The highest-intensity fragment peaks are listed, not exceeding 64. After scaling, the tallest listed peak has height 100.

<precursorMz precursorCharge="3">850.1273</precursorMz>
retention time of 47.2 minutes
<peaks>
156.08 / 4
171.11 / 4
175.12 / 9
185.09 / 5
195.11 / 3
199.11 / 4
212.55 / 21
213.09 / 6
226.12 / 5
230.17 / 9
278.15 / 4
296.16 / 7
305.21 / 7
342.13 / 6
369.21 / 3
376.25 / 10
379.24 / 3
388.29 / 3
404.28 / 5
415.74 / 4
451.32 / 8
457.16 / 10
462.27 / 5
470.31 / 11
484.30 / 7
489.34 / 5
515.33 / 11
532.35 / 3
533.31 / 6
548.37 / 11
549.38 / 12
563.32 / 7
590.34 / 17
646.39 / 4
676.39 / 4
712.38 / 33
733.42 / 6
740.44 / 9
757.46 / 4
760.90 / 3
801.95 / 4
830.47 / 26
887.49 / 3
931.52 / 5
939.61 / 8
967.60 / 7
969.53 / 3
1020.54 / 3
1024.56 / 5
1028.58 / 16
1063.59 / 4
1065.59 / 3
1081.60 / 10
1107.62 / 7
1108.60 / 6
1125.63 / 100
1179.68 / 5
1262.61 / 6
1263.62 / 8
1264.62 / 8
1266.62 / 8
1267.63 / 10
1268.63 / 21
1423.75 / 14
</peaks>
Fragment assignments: y1 (175.12), y4 (462.27), y5 (533.31), y6 (646.39), y7 (733.42), y8 (830.47), y8++ (415.74), y9 (931.52), y10 (1028.58), y11 (1125.63), y11++ (563.32), b1 (376.25), b2 (532.35), b4 (757.46), b4++ (379.24), b6 (967.60), b6++ (484.30), b8 (1179.68), b8++ (590.34), b10 (1423.75), b10++ (712.38), b11++ (760.90), y11-H2O (1107.62), y11-NH3 (1108.60), b2-NH3 (515.33), b4-NH3 (740.44), a6 (939.61), int PT-CO (171.11), int PS (185.09), int PP (195.11), int PT (199.11), int PD (213.09), int PQ (226.12), int PPT-H2O (278.15), int PPT (296.16), int PDE (342.13), int PSIA (369.21), int PDED (457.16), cleaved tag (305.21)
Shortlist:
1) (tmtpro)-ARPQPLPDEDPPTPSIASLSR	0.99
Formula: C105[13C]7H183N29[15N]2O36; Precursor mass error: -0.7 ppm; Matched intensity: 68%; Bond coverage: 14 of 20; Stretches of unproven order: P3-Q4, P5-L6, P7-D8, E9-D10, S18-S20

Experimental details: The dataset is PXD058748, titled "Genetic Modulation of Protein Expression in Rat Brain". Taxonomy: Rattus norvegicus. The sample: material: whole brain. Peptides were produced with trypsin as the protease. Tandem mass spectra were obtained on Orbitrap Fusion by means of HCD fragmentation.